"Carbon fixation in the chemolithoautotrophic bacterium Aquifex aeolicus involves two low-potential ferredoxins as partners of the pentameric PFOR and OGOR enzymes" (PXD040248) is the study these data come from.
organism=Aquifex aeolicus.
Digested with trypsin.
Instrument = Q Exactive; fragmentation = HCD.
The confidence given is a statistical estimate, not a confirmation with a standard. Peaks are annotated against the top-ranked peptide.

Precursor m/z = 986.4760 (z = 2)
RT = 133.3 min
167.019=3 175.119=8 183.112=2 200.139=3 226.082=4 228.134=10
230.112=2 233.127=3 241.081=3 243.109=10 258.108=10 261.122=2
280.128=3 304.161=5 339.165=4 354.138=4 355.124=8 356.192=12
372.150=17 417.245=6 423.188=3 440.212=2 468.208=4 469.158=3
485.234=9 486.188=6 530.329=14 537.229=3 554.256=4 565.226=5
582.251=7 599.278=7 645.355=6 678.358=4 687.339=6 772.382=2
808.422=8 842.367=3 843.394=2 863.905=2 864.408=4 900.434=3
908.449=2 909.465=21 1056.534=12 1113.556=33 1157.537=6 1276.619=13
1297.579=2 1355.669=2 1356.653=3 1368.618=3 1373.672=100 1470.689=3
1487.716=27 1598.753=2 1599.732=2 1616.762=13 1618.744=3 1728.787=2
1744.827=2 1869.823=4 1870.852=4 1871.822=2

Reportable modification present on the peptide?
None.

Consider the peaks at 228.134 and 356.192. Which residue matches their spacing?
The step is 128.058; glutamine (Q) has residue mass 128.059 and matches it.

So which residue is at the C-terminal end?
Arginine, written R.

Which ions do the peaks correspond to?
y1 +R at 175.119, y2 +E at 304.161, y3 +L at 417.245, y4 +L at 530.329, y5 +D at 645.355, y6 +Y at 808.422, y7 +T at 909.465, y8 +F at 1056.534, y9 +G at 1113.556, y10 +Y at 1276.619, y11 +P at 1373.672, y11(2+) at 687.339, y12 +N at 1487.716, y13 +E at 1616.762, y14 +Q at 1744.827, b2 +IN at 228.134, b3 +Q at 356.192, b4 +E at 485.234, b5 +N at 599.278, y11-H2O at 1355.669, y11-NH3 at 1356.653, y12-NH3 at 1470.689, y13-H2O at 1598.753, y13-NH3 at 1599.732, y14-H2O(2+) at 863.905, b3-NH3 at 339.165, b4-NH3 at 468.208, b5-NH3 at 582.251, b7-NH3 at 842.367, a2 at 200.139, int(QE-CO) at 230.112, int(PY-CO) at 233.127, int(NQ) at 243.109, int(QE) at 258.108, int(PY) at 261.122, int(NQE-H2O) at 354.138, int(NQE) at 372.150, y14-H2O(2+) isotope at 864.408

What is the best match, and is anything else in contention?
INQENPYGFTYDLLER - 99%

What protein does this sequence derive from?
GGDEF domain-containing protein (aq_387, O66708), residues 153 to 168.